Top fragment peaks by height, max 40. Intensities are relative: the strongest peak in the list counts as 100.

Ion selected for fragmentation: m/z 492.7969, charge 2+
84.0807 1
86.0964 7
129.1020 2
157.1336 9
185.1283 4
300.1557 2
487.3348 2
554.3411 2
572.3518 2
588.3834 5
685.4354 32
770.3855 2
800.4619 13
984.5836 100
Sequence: ALDPTARKI
P(correct): 99%
Mods: none
Calculated monoisotopic mass: 983.5764 Da
Explained intensity: 97%
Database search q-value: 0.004
Protein's organism: Homo sapiens
Residues whose order the peaks leave open: A1-L2, A6-I9
Fragment ions: immonium K-NH3 (84.08), immonium L/I (86.10), a2 (157.13), b2 (185.13), b3 (300.16), y4 (487.33), PTARK internal (554.34), y5 (588.38), y6 (685.44), y7 (800.46), precursor (984.58)

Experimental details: The sample was taken from Homo sapiens. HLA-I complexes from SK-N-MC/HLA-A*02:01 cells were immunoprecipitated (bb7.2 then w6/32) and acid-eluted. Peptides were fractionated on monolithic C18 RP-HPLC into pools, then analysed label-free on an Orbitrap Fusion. Conditions of this sample: run type: fraction series; strain: SK-N-MC expressing HLA-A*02:01; material: cells; health: Ewing sarcoma; treatment: untreated; extract: HLA class I peptides (bb7.2 immunoprecipitation); fraction: 3. Digestion enzyme: none used. Analysis was carried out on Orbitrap Fusion.